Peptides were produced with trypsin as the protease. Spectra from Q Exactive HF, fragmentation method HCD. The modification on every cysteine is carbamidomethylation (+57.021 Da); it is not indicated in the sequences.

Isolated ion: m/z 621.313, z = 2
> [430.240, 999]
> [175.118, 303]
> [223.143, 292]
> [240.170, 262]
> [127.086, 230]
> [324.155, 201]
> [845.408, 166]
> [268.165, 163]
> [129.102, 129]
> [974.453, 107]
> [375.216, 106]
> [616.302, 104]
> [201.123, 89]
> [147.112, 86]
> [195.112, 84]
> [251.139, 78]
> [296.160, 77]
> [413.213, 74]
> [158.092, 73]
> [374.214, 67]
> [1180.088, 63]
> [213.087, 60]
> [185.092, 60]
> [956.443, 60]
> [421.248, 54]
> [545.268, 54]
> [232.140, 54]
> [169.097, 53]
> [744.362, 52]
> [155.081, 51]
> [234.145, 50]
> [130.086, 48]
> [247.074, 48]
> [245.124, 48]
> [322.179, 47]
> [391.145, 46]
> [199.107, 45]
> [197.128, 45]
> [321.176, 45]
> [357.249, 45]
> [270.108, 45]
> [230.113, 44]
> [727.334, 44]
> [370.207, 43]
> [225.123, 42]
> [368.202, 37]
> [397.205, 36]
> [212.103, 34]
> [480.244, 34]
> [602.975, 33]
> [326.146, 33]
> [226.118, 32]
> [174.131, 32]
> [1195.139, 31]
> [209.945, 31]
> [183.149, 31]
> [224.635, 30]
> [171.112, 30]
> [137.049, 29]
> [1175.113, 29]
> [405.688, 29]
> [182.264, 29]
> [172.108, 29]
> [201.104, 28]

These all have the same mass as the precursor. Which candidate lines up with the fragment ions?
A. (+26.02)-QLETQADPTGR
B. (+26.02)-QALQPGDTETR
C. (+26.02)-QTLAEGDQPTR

A, i.e. (+26.02)-QLETQADPTGR. Matched b and y ion counts: 11 for A, 3 for B and 3 for C.

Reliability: 0.90
Peaks accounted for: 175.118 y1, 232.140 y2, 430.240 y4, 545.268 y5, 616.302 y6, 744.362 y7, 845.408 y8, 974.453 y9, 155.081 b1, 268.165 b2, 397.205 b3, 158.092 y1-NH3, 413.213 y4-NH3, 727.334 y7-NH3, 956.443 y9-H2O, 251.139 b2-NH3, 480.244 b4-H2O, 127.086 a1, 240.170 a2, 171.112 PT-CO internal, 185.092 DP-CO internal, 199.107 PT internal, 212.103 TQ-H2O internal, 213.087 DP internal, 230.113 TQ internal